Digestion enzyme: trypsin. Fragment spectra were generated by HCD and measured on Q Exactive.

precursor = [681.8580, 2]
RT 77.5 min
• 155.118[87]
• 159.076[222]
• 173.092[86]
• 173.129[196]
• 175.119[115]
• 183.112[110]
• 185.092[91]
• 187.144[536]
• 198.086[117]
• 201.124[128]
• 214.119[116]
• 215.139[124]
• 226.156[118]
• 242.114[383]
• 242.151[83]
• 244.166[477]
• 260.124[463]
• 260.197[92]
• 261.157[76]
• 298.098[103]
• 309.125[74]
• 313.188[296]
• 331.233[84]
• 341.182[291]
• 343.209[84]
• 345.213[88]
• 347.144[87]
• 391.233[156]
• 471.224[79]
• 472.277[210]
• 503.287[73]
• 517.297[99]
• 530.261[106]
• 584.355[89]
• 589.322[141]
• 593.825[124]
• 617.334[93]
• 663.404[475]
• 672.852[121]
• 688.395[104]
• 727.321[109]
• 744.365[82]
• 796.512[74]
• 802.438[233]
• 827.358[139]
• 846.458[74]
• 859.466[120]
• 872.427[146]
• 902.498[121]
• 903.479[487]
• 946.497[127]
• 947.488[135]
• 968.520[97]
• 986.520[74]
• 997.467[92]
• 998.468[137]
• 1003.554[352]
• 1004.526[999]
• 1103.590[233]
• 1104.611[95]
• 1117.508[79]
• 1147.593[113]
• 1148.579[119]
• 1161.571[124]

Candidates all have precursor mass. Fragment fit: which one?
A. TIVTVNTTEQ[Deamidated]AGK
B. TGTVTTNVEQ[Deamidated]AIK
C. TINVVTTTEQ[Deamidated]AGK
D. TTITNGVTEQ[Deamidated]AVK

The peptide is TGTVTTNVEQ[Deamidated]AIK (B). Matches (b and y ions) = 2 for A, 10 for B, 2 for C and 1 for D.

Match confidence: very likely
Fragment assignments: 159.08: b2; 242.11: b3-H2O; 260.12: b3; 260.20: y2; 331.23: y3; 341.18: b4-H2O; 589.32: y5; 593.83: y11-H2O^2; 672.85: prec-H2O^2; 688.40: y6; 802.44: y7; 903.48: y8; 986.52: y9-H2O; 1004.53: y9; 1103.59: y10